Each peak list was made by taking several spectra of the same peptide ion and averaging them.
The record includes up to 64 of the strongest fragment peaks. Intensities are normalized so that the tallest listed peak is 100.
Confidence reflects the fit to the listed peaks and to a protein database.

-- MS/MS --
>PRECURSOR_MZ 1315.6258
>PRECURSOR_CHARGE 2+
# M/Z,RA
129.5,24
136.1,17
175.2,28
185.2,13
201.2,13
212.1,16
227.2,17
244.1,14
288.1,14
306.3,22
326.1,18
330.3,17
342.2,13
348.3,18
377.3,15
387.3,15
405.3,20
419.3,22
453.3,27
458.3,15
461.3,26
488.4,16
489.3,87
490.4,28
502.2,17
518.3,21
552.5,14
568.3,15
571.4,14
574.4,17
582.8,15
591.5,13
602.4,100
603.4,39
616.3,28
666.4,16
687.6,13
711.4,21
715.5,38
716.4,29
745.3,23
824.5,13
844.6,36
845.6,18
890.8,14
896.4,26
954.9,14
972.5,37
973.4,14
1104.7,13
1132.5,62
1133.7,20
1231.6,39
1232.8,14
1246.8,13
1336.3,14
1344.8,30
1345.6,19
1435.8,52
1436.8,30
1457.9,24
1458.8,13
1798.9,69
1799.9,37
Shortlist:
1. LSFAVADQPEDLLVC(cam)GAVEYYDR, probability 0.99
Molecular formula: C117H176N28O39S | Monoisotopic mass: 2629.2370 Da | Share of listed intensity explained: 40% | Bonds covered: 14 of 22
Fragment assignments: imm. Y 136.1 | y1 175.2 | b2 201.2 | b3-18 330.3 | b3 348.3 | b4 419.3 | y3 453.3 | b5 518.3 | b6-18 571.4 | y4 616.3 | y5 745.3 | y6 844.6 | y6 M+1 845.6 | y8 972.5 | y8 M+1 973.4 | y9 1132.5 | y9 M+1 1133.7 | y10 1231.6 | y10 M+1 1232.8 | y11 1344.8 | y11 M+1 1345.6 | y15 1798.9 | y15 M+1 1799.9

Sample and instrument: Organism(s): Zea mays. The method of fragmentation was HCD. Fragment m/z values are accurate only to about 0.5.